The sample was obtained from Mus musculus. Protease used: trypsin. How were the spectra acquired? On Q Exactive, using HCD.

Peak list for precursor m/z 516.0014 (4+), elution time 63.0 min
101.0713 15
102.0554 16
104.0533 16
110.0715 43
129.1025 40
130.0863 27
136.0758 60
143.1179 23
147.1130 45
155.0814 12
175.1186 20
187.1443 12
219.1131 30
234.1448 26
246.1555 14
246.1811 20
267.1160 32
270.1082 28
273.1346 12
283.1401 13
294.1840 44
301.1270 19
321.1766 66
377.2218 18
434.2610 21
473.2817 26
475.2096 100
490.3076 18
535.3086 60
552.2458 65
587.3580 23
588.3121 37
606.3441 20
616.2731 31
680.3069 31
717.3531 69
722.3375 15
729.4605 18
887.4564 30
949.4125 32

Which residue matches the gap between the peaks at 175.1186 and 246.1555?
With a residue mass of 71.0371, alanine (A) matches the gap of 71.0369.

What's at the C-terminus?
Arginine [R].

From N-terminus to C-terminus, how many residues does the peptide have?
Its length is 20 residues.

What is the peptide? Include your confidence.
HREEGAPGDPGAGLEDNLAR (firm)

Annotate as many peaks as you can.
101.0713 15 ?
102.0554 16 E immonium
104.0533 16 ?
110.0715 43 H immonium
129.1025 40 ?
130.0863 27 ?
136.0758 60 ?
143.1179 23 ?
147.1130 45 ?
155.0814 12 ?
175.1186 20 y1
187.1443 12 ?
219.1131 30 ?
234.1448 26 ?
246.1555 14 y2
246.1811 20 ?
267.1160 32 ?
270.1082 28 int PGD
273.1346 12 ?
283.1401 13 int GAPG
294.1840 44 ?
301.1270 19 ?
321.1766 66 ?
377.2218 18 ?
434.2610 21 ?
473.2817 26 y4
475.2096 100 b9^2+
490.3076 18 ?
535.3086 60 ?
552.2458 65 b4
587.3580 23 ?
588.3121 37 y5
606.3441 20 ?
616.2731 31 b13^2+
680.3069 31 b6
717.3531 69 y6
722.3375 15 ?
729.4605 18 ?
887.4564 30 y8
949.4125 32 b9

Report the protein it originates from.
Mannosyl-oligosaccharide 1,2-alpha-mannosidase IA (Man1a1, P45700), residues 106 to 125; it is shared, with other genes numbering 1.